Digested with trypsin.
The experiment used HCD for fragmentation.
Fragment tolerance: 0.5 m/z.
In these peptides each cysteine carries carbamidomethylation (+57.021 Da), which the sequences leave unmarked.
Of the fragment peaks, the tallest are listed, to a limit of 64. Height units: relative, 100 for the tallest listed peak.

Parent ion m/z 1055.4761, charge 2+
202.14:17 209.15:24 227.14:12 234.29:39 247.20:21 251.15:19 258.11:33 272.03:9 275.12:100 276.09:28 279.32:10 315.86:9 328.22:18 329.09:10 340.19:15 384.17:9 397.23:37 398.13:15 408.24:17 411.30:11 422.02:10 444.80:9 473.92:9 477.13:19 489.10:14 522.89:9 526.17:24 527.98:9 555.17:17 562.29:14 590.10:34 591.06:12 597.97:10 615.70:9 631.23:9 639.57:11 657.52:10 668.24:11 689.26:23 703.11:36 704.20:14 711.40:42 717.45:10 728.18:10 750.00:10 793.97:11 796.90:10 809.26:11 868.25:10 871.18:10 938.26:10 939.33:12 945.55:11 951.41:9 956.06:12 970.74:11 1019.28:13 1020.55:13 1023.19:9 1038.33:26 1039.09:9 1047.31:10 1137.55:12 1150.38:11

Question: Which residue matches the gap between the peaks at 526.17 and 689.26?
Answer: Gap: 163.09 | Match: tyrosine (Y) | Residue mass: 163.06

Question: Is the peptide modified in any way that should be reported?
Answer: Modifications to report: none.

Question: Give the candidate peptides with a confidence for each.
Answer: HHAMLLNCDTLDYEYSK
ID confidence: 99%

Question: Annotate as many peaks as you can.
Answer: y2+ (234.29); y3+ (397.23); y4+ (526.17); y5+ (689.26); b2+ (275.12); b4+ (477.13); b5+ (590.10); b6+ (703.11); b12++ (711.40); b3-H2O+ (328.22); a2+ (247.20); a5+ (562.29); b5+ iso1 (591.06); b6+ iso1 (704.20)

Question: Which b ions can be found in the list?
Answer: b2, b4, b5, b6 and b12.

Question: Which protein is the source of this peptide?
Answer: Galactokinase (galK, P39574), residues 184 to 200.

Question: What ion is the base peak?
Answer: At m/z 275.12 the ion is b2+, which denotes the first 2 residues (HH), charge 1+.